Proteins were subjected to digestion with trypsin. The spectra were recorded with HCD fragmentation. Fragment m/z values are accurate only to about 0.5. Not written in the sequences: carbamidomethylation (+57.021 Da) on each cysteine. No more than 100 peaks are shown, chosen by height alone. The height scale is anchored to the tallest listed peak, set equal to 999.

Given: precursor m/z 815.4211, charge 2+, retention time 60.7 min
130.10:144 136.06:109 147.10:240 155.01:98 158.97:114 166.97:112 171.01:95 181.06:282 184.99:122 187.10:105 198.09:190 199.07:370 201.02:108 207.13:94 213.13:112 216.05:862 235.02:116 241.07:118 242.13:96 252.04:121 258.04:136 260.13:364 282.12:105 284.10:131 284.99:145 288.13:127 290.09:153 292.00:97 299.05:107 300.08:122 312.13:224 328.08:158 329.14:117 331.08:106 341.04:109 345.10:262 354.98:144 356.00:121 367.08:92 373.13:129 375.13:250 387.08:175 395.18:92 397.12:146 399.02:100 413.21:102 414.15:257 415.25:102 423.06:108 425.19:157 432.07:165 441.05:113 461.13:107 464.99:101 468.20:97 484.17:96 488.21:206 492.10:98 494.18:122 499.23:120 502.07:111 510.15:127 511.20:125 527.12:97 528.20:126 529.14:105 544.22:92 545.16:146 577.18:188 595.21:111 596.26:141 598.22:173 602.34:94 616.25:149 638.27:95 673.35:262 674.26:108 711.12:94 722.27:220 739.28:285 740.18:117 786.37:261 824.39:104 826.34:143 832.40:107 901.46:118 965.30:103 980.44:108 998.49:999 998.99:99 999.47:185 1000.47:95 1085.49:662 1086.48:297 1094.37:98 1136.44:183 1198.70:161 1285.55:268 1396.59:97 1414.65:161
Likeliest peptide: SQESLSPDLGQLDLK
P(correct): 0.99
Competing matches: none
Modified residues: none; Share of listed intensity explained: 45%; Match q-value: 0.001; Observed mass: 1628.828 Da; Order not fixed by the main ion series: S1-Q2
Interpreted peaks:
147.10,y_1
260.13,y_2
375.13,y_3
488.21,y_4
616.25,y_5
673.35,y_6
786.37,y_7
901.46,y_8
998.49,y_9
1085.49,y_10
1198.70,y_11
1285.55,y_12
1414.65,y_13
216.05,b_2
345.10,b_3
432.07,b_4
545.16,b_5
980.44,y_9-H2O
198.09,b_2-H2O
199.07,b_2-NH3
328.08,b_3-NH3
414.15,b_4-H2O
527.12,b_5-H2O
528.20,b_5-NH3
826.34,b_8-H2O
415.25,b_4-H2O iso1
674.26,y_6 iso1
1086.48,y_10 iso1